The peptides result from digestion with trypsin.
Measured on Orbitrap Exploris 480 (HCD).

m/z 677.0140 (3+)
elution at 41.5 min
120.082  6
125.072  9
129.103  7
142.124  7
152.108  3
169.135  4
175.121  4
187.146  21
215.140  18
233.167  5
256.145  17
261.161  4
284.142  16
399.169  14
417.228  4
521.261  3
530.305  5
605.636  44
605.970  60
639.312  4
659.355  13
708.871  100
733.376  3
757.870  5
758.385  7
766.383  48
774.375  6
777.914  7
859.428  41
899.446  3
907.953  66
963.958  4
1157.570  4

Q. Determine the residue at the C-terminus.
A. Arginine (R).

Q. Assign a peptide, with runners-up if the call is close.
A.
* LTPWDPFRELDELQNR [confident]

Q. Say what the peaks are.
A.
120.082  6 imm(F)
125.072  9 ?
129.103  7 ?
142.124  7 ?
152.108  3 ?
169.135  4 ?
175.121  4 y1
187.146  21 a2
215.140  18 b2
233.167  5 ?
256.145  17 int PW-28
261.161  4 ?
284.142  16 int PW
399.169  14 int PWD
417.228  4 y3
521.261  3 ?
530.305  5 y4
605.636  44 y14^3
605.970  60 y14^3+i
639.312  4 ?
659.355  13 y5
708.871  100 y11^2
733.376  3 ?
757.870  5 y12-17^2
758.385  7 int PFRELD
766.383  48 y12^2
774.375  6 y6
777.914  7 ?
859.428  41 y13^2
899.446  3 y14-17^2
907.953  66 y14^2
963.958  4 ?
1157.570  4 ?